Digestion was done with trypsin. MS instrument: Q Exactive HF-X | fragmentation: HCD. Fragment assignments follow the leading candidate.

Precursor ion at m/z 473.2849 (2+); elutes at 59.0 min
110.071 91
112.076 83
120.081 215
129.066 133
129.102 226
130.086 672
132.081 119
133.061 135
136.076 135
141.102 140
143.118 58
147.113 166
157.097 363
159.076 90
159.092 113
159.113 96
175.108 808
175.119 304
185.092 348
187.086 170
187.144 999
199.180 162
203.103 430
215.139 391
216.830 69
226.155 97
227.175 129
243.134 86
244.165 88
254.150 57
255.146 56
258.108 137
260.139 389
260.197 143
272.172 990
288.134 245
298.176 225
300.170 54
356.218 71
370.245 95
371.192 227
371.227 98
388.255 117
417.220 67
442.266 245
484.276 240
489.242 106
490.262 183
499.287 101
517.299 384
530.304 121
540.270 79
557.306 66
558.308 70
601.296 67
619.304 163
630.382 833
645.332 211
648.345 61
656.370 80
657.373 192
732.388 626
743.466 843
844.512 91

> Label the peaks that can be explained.
743.466 (y6), 630.382 (y5), 175.108 (a2), 130.086 (y1-NH3), 203.103 (b2), 517.299 (y4), 185.092 (b2-H2O), 484.276 (int(LLEQ)), 371.192 (int(LEQ)), 129.102 (y1-H2O), 298.176 (b3-H2O), 147.113 (y1), 260.197 (y2), 388.255 (y3), 499.287 (y4-H2O), 371.227 (y3-NH3), 370.245 (y3-H2O), 844.512 (y7), 356.218 (int(LLE)), 558.308 (b5)

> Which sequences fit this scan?
TTLLEQIK, almost certain

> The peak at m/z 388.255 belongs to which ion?
m/z 388.255 = y3; the last 3 residues (QIK), charge 1+.

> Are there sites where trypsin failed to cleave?
It has none.

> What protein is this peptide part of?
GTP-binding ADP-ribosylation factor-like protein yARL3 (A0A0F7SJ86), residues 31 to 38.

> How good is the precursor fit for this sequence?
Theoretical m/z 473.2844; mass error +1.1 ppm.